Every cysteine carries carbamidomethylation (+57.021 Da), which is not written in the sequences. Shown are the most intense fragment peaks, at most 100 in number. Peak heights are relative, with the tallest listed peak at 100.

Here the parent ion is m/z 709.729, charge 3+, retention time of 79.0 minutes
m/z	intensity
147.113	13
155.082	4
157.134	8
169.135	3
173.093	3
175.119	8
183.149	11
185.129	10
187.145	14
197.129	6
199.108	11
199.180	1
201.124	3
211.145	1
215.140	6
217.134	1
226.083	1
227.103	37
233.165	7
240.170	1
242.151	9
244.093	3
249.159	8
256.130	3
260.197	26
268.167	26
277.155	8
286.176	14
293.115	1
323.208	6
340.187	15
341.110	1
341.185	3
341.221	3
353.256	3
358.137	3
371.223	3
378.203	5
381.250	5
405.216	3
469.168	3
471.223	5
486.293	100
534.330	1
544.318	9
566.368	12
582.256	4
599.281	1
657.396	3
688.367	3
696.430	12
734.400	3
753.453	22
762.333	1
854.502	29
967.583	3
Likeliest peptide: LATLYLQDNQLTGPIPEIK
Certainty: 0.99
Matched intensity: 85%
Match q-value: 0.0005
Precursor neutral mass: 2126.165 Da
Residues whose order the peaks leave open: L1-A2, L4-Q10, P14-I15, P16-E17
Peak identities: 147.113 y(1); 155.082 internal GP; 157.134 a(2); 173.093 internal AT; 183.149 internal PI-CO; 185.129 b(2); 187.145 internal TL-CO; 197.129 internal TL-H2O; 199.108 internal PE-CO; 211.145 internal PI; 215.140 internal TL; 227.103 internal PE; 242.151 internal LQ; 244.093 internal QD; 249.159 internal LY-CO; 256.130 internal TGP; 260.197 y(2); 268.167 b(3)-H2O; 277.155 internal LY; 286.176 b(3); 340.187 internal IPE; 358.137 internal QDN; 378.203 internal TLY; 381.250 b(4)-H2O; 405.216 internal YLQ; 471.223 internal LQDN; 486.293 y(4); 544.318 b(5)-H2O; 657.396 b(6)-H2O; 696.430 y(6); 753.453 y(7); 854.502 y(8); 967.583 y(9)

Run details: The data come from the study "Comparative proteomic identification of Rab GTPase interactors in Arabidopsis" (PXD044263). The biological material was derived from Arabidopsis thaliana. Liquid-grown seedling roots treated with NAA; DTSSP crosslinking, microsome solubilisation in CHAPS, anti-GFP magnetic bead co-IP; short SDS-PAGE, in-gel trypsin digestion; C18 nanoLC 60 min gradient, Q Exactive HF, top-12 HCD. Experimental condition: strain: Col-0; material: roots; treatment: naphthyl acetic acid; dose: 5 µM; time: 3 days after treatment (17 days growth); medium: 0.3x Murashige and Skoog, 1% sucrose, liquid; extract: anti-GFP co-immunoprecipitation of crosslinked microsomes. The peptides come from proteins digested with trypsin.